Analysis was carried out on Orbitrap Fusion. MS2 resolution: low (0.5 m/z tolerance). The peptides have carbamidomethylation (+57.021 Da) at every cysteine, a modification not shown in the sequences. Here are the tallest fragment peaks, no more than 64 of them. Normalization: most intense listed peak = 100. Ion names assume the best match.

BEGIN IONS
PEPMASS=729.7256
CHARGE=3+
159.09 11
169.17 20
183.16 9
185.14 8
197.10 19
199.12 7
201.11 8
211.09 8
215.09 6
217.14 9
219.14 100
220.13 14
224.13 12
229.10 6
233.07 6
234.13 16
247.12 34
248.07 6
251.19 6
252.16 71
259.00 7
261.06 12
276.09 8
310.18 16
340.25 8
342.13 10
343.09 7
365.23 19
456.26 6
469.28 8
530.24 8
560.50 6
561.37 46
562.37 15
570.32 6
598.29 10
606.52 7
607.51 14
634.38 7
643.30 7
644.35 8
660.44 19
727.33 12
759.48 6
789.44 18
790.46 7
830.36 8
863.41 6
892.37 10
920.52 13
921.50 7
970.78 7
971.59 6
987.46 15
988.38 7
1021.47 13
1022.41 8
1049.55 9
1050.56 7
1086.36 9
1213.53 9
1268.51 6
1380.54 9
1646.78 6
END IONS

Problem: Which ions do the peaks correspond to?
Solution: y2 +PK(+8.01) 252.16, y3 +L 365.23, y3++ 183.16, y5 +PV 561.37, y6 +V 660.44, y7 +E 789.44, y8 +M 920.52, y9 +E 1049.55, y14 1646.78, y15++ +K(+8.01) 892.37, b2 +FV 247.12, b11++ 634.38, y2-H2O 234.13, b2-H2O 229.10, b8-NH3 863.41, b12-H2O 1380.54, a2 219.14, y5 isotope 562.37, y7 isotope 790.46, y8 isotope 921.50, y9 isotope 1050.56

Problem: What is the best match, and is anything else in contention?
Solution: FVASK(+8.01)PLEEEEMEVPVLPK(+8.01), probability 0.99

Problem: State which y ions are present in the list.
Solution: y2, y3, y5, y6, y7, y8, y9, y14 and y15.

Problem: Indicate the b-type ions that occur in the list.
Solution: b2 and b11.

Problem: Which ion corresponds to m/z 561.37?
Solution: m/z 561.37 is y5: the last 5 residues (PVLPK), charge 1+.